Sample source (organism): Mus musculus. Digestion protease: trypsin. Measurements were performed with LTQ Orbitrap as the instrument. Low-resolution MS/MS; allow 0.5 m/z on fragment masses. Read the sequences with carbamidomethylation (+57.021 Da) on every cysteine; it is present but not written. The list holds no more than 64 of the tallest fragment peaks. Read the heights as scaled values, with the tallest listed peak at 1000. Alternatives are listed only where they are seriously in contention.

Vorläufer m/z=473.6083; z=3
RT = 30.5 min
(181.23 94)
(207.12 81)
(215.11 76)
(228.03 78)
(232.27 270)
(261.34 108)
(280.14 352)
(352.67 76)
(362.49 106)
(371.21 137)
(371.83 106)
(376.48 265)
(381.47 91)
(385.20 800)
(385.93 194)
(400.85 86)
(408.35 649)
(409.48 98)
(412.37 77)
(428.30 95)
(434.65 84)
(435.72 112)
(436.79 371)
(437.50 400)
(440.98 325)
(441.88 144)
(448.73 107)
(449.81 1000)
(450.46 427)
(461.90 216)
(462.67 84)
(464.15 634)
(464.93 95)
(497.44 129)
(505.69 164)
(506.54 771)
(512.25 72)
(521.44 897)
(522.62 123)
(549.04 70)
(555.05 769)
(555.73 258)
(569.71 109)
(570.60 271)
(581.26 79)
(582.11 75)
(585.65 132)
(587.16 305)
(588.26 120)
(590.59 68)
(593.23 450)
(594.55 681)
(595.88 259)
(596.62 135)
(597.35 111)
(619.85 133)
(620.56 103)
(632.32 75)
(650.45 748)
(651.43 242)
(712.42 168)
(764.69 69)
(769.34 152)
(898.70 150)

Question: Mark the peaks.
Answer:
* 181.23 = y1 +R(+6.02)
* 280.14 = y2 +V
* 408.35 = y3 +Q
* 521.44 = y4 +L
* 261.34 = y4(2+)
* 650.45 = y5 +E
* 594.55 = y10(2+)
* 232.27 = b2 +K(+6.02)P
* 385.20 = b7(2+)
* 449.81 = b8(2+) +E
* 506.54 = b9(2+) +L
* 570.60 = b10(2+) +Q
* 619.85 = b11(2+) +V
* 376.48 = b7-H2O(2+)
* 440.98 = b8-H2O(2+)
* 497.44 = b9-H2O(2+)
* 412.37 = a4
* 409.48 = y3 isotope
* 522.62 = y4 isotope
* 651.43 = y5 isotope

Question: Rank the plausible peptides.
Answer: K(+6.02)PHAESLELQVR(+6.02) (almost certain, 99%)

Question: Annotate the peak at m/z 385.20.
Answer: At m/z 385.20: b7(2+), corresponding to the first 7 residues (KPHAESL), charge 2+.

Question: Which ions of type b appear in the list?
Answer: b2, b7, b8, b9, b10 and b11.